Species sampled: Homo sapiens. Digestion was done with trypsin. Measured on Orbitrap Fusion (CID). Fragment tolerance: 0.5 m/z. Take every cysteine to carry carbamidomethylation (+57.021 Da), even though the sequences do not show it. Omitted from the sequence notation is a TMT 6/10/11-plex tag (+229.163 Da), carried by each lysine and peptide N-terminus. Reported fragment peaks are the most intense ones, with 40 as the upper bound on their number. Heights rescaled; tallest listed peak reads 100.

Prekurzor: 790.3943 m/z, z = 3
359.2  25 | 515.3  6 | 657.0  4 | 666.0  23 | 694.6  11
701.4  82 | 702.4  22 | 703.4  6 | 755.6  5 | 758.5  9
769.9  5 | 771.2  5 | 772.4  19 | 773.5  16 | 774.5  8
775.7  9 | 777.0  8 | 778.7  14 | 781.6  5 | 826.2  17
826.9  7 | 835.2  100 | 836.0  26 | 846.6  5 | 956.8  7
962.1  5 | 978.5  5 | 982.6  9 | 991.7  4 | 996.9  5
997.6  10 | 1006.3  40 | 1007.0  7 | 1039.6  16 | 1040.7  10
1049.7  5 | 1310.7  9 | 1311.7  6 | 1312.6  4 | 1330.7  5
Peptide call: AGASGQPPSGPPGTGNEYGVSPR (high, 90%)
Molecular formula: C98[13C]4H158N29[15N]O35
Calculated monoisotopic mass: 2368.1610 Da
Mass error: +0.0 ppm
Share of listed intensity explained: 70%
Bond coverage: 10 of 22
Source protein: Junctional cadherin 5-associated protein (JCAD, Q9P266)
Residues: 380-402
Organism: Homo sapiens
Ions assigned:
* 359.2 = y3
* 515.3 = y5
* 657.0 = y13-H2O^2+
* 666.0 = y13^2+
* 694.6 = y14^2+
* 701.4 = b6
* 702.4 = b6 M+1
* 781.6 = b7-NH3
* 826.2 = y17-H2O^2+
* 835.2 = y17^2+
* 846.6 = b17^2+
* 956.8 = b19^2+
* 962.1 = y20-H2O^2+
* 978.5 = y9
* 982.6 = b9
* 1006.3 = b20^2+
* 1007.0 = y21^2+
* 1039.6 = b10
* 1040.7 = b10 M+1
* 1049.7 = b21^2+
* 1330.7 = y13